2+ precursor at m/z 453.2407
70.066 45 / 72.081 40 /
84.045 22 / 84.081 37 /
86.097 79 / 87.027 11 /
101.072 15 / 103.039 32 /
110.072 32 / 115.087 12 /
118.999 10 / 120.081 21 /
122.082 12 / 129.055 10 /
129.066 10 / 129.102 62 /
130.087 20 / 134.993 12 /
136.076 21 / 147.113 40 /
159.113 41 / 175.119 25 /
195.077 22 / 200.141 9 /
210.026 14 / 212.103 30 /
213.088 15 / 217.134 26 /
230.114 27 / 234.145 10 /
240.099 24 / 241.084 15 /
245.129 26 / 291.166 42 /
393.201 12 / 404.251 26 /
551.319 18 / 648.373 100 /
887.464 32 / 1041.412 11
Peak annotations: y1 +K (147.113); y2 +S (234.145); y3 +G (291.166); y4 +I (404.251); y5 +F (551.319); y6 +P (648.373); y1-18 (129.102); y1-17 (130.087); b2-18 (240.099); b2-17 (241.084); a1 (101.072); a2 (230.114); int. PF-28 (217.134); int. PF (245.129); imm P (70.066); imm E-18 (84.045); imm K-17 (84.081); imm L/I (86.097); imm F (120.081)
Leading candidate: QEPFIGSK - almost certain
Formula: C41H64N10O13
Theoretical neutral mass: 904.4654 Da
Explained intensity: 61%
Bond coverage: 6 of 7
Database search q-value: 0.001
Protein match: Calcium-transporting ATPase 2 (PMC1, P38929)
Protein positions: 566-573
Organism: Saccharomyces cerevisiae
Residues whose order the peaks leave open: Q1-E2

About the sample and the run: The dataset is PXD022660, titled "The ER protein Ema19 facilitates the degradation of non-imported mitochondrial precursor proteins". Species in the dataset: Chlamydomonas reinhardtii and Saccharomyces cerevisiae. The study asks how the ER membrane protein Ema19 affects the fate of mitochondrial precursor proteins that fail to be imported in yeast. The sample: material: cell lysate; medium: full medium with 2% glucose; extract: GFP-Trap co-immunoprecipitation, on-bead tryptic digest. Protein cleavage by trypsin. MS used: Q Exactive HF. Where isotope peaks gave a fragment's charge, it was converted to its singly charged m/z.